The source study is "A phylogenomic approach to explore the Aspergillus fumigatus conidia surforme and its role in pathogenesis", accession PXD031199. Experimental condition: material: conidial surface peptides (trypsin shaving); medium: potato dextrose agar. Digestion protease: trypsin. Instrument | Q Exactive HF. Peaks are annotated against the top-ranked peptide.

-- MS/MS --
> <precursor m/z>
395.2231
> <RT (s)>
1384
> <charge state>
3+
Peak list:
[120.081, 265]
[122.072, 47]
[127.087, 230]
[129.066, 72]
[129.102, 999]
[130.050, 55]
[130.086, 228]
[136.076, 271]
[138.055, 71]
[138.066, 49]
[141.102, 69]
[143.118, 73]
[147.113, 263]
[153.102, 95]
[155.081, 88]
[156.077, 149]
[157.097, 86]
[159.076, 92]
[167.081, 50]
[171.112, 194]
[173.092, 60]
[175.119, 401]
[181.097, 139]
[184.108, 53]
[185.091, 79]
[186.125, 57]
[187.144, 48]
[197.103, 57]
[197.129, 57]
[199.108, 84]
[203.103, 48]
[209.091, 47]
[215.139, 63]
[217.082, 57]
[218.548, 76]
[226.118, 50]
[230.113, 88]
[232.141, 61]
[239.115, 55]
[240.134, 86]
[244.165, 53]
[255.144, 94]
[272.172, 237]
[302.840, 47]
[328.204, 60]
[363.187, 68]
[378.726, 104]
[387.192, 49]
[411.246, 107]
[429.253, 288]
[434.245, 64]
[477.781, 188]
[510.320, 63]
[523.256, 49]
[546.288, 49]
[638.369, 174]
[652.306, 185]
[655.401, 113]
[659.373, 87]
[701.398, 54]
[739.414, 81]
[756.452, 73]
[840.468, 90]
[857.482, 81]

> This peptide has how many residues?
12 residues.

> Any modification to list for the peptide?
No modification to report.

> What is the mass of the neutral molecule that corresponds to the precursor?
1182.647 Da. Working: subtract the proton mass 1.00728 from the m/z, then multiply by 3.

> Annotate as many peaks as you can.
y1 +R 175.119
y2 +P 272.172
y6 655.401
y6^2+ 328.204
y7 +T 756.452
y7^2+ 378.726
y8 +T 857.482
y8^2+ 429.253
y9^2+ +P 477.781
b2 +GA 129.066
b3 +T 230.113
y2-17 255.144
y3-17 411.246
y4-17 510.320
y6-17 638.369
y7-17 739.414
y8-17 840.468

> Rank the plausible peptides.
* GATPTTGAVRPR, confident

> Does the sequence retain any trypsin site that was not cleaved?
None.

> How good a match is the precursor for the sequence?
Theory gives m/z 395.2229; the error is then +0.5 ppm.